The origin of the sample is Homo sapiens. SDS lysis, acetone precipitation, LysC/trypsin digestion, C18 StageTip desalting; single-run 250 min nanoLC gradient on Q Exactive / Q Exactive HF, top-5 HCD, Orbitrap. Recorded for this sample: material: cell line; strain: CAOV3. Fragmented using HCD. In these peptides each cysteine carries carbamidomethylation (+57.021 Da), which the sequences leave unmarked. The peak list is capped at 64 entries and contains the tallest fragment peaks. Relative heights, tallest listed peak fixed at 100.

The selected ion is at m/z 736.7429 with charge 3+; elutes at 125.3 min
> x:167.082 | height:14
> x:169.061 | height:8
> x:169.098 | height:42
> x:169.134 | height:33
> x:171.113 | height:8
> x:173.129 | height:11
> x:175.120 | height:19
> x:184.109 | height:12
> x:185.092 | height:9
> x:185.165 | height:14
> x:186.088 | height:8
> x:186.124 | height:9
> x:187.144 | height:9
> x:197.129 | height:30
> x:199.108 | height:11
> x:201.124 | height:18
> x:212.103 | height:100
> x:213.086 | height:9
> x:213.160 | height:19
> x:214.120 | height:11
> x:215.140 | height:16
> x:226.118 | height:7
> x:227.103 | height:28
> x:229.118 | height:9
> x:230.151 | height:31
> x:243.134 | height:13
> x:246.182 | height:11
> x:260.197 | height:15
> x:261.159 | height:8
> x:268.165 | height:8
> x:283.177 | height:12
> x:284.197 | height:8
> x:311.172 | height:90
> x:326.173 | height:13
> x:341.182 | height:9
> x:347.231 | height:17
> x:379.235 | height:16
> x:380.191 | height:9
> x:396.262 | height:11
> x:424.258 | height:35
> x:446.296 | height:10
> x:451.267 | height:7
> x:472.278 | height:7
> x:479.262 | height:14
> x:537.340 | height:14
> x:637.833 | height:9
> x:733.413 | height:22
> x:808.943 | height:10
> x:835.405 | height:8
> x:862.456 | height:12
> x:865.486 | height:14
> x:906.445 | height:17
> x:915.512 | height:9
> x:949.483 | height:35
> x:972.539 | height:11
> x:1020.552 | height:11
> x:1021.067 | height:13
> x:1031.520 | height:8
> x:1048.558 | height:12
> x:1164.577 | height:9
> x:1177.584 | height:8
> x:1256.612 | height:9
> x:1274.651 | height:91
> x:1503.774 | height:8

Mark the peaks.
1274.651: y12, 311.172: internal-PNV, 169.098: b2, 949.483: y9, 424.258: internal-PNVI, 733.413: y7, 347.231: y3, 215.140: y4-NH3^2, 537.340: internal-PNVIL, 865.486: y16^2, 479.262: b5, 326.173: internal-PEV, 1048.558: y10, 862.456: y8, 246.182: y2, 1020.552: y19^2, 808.943: y15^2, 446.296: y4, 637.833: y12^2, 380.191: b4, 1177.584: y11, 1503.774: y14, 1031.520: y10-NH3, 451.267: a5

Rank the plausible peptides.
#1 PAPNVILTKPEVSEGTEVTVK (0.99)

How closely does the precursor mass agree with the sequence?
The calculated m/z comes out at 736.7422, for an error of +0.9 ppm.

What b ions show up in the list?
b2, b4 and b5.

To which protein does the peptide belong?
Intercellular adhesion molecule 1 (ICAM1, P05362), residues 311 to 331.